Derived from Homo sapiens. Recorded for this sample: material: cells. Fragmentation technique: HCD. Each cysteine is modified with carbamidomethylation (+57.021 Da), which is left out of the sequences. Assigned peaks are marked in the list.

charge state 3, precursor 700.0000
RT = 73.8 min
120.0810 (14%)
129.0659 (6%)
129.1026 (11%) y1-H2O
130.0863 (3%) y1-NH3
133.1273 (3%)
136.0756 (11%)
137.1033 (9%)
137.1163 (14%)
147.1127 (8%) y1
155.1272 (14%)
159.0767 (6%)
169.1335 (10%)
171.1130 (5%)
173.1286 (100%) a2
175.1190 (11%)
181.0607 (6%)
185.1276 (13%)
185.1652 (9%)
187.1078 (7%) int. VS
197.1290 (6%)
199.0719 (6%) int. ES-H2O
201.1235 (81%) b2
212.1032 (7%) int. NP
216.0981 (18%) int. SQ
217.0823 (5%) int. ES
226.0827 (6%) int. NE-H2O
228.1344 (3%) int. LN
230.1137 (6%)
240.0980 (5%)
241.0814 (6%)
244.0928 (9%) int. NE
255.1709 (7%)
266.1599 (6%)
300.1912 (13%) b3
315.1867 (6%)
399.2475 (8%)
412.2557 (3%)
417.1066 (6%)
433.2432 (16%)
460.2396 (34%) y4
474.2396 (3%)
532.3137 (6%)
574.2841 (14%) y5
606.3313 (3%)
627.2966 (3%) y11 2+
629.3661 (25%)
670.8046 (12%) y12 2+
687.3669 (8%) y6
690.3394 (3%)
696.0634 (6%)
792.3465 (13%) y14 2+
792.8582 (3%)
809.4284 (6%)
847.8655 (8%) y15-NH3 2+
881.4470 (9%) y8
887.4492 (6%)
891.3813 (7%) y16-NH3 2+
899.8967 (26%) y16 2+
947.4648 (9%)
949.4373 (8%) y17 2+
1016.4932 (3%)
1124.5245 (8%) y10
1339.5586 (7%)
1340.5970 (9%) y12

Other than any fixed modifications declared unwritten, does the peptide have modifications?
No, nothing to report.

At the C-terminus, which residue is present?
Lysine [K].

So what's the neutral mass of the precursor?
The calculation (m/z − 1.00728) × 3 returns 2096.978 Da.

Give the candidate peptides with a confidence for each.
SLVSQNESENEGHLNPSEK (prob. 0.99)

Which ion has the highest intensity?
The ion at m/z 173.1286 is a2, corresponding to the first 2 residues (SL), charge 1+, minus CO.

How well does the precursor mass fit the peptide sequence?
The m/z calculates to 699.9943, so the error is +8.2 ppm.